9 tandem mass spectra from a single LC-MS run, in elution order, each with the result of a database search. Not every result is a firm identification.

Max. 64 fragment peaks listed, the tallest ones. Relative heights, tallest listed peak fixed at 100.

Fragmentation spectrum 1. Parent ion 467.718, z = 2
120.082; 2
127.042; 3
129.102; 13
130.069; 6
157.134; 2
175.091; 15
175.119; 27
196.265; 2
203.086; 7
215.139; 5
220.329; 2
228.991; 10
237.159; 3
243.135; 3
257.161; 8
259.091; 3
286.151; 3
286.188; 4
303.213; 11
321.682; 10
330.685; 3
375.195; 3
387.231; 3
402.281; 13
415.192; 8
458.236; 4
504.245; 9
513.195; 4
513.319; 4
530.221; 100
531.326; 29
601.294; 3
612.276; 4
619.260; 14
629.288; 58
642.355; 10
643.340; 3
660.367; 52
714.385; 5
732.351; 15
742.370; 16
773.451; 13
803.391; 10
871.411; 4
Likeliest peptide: MALDEAER
How sure: high
Alternative assignments: none
Modified residues: none; Molecular formula: C37H63N11O15S; Theoretical neutral mass: 933.4226 Da; Bond coverage: 6 of 7
Peak assignments: a2 at 175.091, y1 at 175.119, b2 at 203.086, y2-H2O at 286.151, y3 at 375.195, y4 at 504.245, y5 at 619.260, y6 at 732.351, y7 at 803.391

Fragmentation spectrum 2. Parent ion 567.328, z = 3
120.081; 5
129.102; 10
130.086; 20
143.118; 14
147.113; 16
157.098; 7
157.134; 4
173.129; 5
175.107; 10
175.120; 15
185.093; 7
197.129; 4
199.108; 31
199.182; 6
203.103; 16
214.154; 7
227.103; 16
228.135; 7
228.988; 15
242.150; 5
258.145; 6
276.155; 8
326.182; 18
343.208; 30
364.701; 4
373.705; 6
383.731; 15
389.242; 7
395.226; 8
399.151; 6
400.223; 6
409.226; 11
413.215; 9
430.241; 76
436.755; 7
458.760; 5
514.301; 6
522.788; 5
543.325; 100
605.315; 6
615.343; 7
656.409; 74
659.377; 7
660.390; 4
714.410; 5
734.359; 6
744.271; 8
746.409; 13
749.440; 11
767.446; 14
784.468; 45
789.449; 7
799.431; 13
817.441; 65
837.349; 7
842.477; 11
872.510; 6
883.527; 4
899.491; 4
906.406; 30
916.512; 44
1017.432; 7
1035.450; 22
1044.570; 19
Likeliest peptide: TTSIK[+14.0157]NSAVQLLSPAR
How sure: fairly high
Alternative assignments: none
Modified residues: methylation on K5; Molecular formula: C73H130N22O24; Theoretical neutral mass: 1698.9628 Da; Bond coverage: 10 of 15
Peak assignments: a2 at 175.107, y1 at 175.120, b2-H2O at 185.093, b2 at 203.103, int. QL-CO at 214.154, int. VQ at 228.135, int. QL at 242.150, int. SAV at 258.145, y3-NH3 at 326.182, y3 at 343.208, b7-H2O++ at 364.701, b7++ at 373.705, y7-H2O++ at 383.731, b8-H2O++ at 400.223, b8++ at 409.226, y4-NH3 at 413.215, y4 at 430.241, b9++ at 458.760, b10++ at 522.788, y5 at 543.325, y6 at 656.409, b6 at 659.377, b7 at 746.409, y14++ at 749.440, y7-NH3 at 767.446, y7 at 784.468, a8 at 789.449, b8-H2O at 799.431, b8 at 817.441, y8 at 883.527, b9-NH3 at 899.491, b9 at 916.512, b10 at 1044.570

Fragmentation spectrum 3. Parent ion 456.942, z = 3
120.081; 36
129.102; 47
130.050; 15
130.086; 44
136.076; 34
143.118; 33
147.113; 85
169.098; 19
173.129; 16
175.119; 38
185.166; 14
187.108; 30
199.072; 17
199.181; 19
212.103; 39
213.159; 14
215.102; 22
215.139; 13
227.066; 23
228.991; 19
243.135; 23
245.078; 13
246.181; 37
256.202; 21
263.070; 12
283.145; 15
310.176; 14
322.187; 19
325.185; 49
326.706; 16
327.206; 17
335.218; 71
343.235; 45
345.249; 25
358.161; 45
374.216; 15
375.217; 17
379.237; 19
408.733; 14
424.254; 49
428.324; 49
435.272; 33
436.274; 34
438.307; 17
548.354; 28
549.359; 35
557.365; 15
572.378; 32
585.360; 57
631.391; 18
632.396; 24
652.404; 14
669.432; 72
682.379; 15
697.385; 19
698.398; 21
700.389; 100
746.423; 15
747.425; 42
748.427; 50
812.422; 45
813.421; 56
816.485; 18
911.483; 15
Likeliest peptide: K[+14.0157]LSIEDPNLVVK
How sure: fairly high
Alternative assignments: none
Modified residues: methylation on K1; Molecular formula: C62H109N15O19; Theoretical neutral mass: 1367.8024 Da; Bond coverage: 9 of 11
Peak assignments: y1-H2O at 129.102, y1-NH3 at 130.086, y1 at 147.113, y3++ at 173.129, y2 at 246.181, b2 at 256.202, int. PNL at 325.185, y6-NH3++ at 326.706, int. NLV at 327.206, y6++ at 335.218, b3 at 343.235, y3 at 345.249, int. IED at 358.161, int. PNLV at 424.254, b4-H2O at 438.307, a5 at 557.365, y5 at 572.378, b5 at 585.360, y6-NH3 at 652.404, y6 at 669.432, b6-H2O at 682.379, b6 at 700.389, b8 at 911.483

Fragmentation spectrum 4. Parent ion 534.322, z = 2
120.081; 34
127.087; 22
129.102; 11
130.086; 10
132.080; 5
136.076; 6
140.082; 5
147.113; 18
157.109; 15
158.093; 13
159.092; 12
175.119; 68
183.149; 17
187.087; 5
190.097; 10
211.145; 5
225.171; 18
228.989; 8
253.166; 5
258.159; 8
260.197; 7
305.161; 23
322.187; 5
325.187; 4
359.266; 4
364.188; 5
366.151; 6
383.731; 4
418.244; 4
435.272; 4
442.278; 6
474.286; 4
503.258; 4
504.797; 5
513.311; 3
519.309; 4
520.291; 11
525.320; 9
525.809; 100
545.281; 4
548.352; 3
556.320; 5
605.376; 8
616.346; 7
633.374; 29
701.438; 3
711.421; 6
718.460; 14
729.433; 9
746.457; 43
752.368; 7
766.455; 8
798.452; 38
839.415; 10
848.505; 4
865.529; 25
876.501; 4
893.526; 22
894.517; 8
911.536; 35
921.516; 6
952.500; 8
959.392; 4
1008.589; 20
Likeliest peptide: no peptide assigned

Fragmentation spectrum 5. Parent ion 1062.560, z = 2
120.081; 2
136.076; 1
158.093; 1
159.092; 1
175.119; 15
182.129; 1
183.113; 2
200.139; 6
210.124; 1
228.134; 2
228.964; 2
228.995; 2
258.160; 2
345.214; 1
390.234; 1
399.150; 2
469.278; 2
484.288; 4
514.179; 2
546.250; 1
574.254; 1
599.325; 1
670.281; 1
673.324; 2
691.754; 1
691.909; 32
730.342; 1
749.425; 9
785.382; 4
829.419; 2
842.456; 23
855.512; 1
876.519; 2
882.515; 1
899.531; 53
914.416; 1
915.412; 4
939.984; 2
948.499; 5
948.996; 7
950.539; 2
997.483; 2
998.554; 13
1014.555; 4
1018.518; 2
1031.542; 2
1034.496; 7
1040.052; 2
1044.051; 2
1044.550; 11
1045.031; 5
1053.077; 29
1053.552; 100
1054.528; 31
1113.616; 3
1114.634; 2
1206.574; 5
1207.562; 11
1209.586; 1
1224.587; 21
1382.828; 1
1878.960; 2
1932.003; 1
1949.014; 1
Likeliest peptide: QVPDADDLRVDPVTNTLVR isolated at M+1
How sure: fairly high
Alternative assignments: none
Modified residues: none; Molecular formula: C90H151N27O32; Theoretical neutral mass: 2122.1018 Da; Bond coverage: 8 of 18
Peak assignments: y1-NH3 at 158.093, y1 at 175.119, a2 at 200.139, b2-H2O at 210.124, b2 at 228.134, int. PDAD at 399.150, int. DLRV at 484.288, int. PDADD at 514.179, y12++ at 691.909, y13++ at 749.425, y15++ at 842.456, y8 at 899.531, y17-NH3++ at 939.984, y17++ at 948.499, y17++ 13C at 948.996, y9 at 1014.555, precursor-NH3++ at 1053.552, y10 at 1113.616, b11-H2O at 1206.574, b11-NH3 at 1207.562, b11 at 1224.587, y17-NH3 at 1878.960, b18 at 1949.014

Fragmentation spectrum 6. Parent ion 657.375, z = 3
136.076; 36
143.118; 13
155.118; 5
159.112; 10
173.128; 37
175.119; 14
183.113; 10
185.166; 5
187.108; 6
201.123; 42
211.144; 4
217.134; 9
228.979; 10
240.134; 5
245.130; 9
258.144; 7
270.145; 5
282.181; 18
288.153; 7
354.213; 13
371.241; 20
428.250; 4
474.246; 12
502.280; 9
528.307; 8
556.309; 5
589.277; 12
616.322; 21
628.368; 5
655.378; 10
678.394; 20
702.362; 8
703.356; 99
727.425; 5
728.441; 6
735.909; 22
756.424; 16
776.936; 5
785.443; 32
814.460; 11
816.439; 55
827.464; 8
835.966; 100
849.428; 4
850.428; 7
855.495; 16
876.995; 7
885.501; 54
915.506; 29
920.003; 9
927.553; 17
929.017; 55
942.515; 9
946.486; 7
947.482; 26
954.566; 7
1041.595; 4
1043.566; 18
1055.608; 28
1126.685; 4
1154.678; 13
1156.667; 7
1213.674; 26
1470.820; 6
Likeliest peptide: LSVTVDRGLQVISNMPVK[+14.0157]
How sure: low
Alternative assignments: none
Peak assignments: y1-H2O at 143.118, a2 at 173.128, b2-H2O at 183.113, b2 at 201.123, b3-H2O at 282.181, int. QVIS at 428.250, y12++ at 678.394, y13++ at 735.909, y14-NH3++ at 776.936, y14++ at 785.443, y15++ at 835.966, y16-NH3++ at 876.995, y16++ at 885.501, y17-H2O++ at 920.003, y17++ at 929.017, y13 at 1470.820

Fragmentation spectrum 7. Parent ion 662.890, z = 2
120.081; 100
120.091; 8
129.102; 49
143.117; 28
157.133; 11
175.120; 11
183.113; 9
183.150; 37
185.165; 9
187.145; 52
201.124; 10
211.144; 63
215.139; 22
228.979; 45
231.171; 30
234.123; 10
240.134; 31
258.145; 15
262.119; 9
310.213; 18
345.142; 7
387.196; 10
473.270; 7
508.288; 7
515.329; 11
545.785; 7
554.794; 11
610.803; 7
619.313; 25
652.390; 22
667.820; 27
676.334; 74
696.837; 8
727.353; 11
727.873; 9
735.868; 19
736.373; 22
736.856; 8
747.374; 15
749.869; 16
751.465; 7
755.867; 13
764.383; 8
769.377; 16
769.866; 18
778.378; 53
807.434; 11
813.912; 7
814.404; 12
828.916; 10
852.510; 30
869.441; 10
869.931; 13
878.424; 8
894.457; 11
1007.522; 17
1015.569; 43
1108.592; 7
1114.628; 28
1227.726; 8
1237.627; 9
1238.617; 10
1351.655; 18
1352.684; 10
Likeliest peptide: PLVYTVHLLNR
How sure: high
Alternative assignments: none
Modified residues: none; Molecular formula: C62H101N17O15; Theoretical neutral mass: 1323.7663 Da; Bond coverage: 8 of 10
Peak assignments: y1 at 175.120, a2 at 183.150, b2 at 211.144, b3 at 310.213, b4 at 473.270, y8++ at 508.288, y4 at 515.329, y5 at 652.390, y6 at 751.465, y7 at 852.510, y8 at 1015.569, y9 at 1114.628, y10 at 1227.726

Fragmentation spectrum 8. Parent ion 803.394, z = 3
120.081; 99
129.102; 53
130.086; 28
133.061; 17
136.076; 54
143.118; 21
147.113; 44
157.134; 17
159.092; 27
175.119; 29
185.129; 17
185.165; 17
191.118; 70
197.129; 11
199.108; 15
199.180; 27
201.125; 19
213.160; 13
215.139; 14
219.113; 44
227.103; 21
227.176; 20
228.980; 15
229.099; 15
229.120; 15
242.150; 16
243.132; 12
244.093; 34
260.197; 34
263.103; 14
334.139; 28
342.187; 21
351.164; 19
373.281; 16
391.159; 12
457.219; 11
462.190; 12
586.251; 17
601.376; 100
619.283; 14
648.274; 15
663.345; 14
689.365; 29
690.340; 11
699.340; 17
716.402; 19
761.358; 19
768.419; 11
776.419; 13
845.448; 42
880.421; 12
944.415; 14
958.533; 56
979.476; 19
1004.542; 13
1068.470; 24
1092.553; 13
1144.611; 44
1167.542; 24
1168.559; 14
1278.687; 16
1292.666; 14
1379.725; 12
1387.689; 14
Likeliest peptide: no peptide assigned

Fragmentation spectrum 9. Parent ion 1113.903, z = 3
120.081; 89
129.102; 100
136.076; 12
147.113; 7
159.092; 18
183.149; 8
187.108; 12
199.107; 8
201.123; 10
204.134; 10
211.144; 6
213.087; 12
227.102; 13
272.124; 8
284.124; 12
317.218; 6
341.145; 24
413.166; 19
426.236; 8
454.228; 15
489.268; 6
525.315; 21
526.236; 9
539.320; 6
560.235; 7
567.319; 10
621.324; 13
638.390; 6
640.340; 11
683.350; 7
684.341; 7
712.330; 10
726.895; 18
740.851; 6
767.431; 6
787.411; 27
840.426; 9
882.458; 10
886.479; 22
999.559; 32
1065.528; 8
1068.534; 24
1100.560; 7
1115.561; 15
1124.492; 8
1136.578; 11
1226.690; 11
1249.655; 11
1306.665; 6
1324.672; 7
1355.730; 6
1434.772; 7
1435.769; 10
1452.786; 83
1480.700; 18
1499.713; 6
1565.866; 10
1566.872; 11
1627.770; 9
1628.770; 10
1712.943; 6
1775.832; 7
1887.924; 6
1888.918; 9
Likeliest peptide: DLKPAIEDWPDAEFFLPE[+14.0157]NVLVFDHALGK
How sure: low
Alternative assignments: none
Peak assignments: imm F at 120.081, y1-H2O at 129.102, y1 at 147.113, imm W at 159.092, int. LP-CO at 183.149, y2-NH3 at 187.108, a2 at 201.123, y2 at 204.134, int. LP at 211.144, int. PD at 213.087, int. PDA at 284.124, y3 at 317.218, int. PDAE at 413.166, int. PE[+14.0157]NV at 454.228, y5 at 525.315, int. PDAEF at 560.235, b6 at 638.390, y6 at 640.340, int. PAIEDW at 712.330, y13++ at 726.895, b13++ at 740.851, b7 at 767.431, y7 at 787.411, b8 at 882.458, y8 at 886.479, y9 at 999.559, b9 at 1068.534, y20++ at 1136.578, y12 at 1355.730, y13-H2O at 1434.772, y13-NH3 at 1435.769, y13 at 1452.786, b13 at 1480.700, y14 at 1565.866, y14 13C at 1566.872, b14 at 1627.770, b14 13C at 1628.770, y15 at 1712.943, b16 at 1887.924, b16 13C at 1888.918

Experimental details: Recorded for this sample: organism: Metallosphaera javensis; material: whole cells; treatment: none (host monoculture). Enzyme used for proteolysis: trypsin. Spectra from Orbitrap Exploris 480, fragmentation method HCD.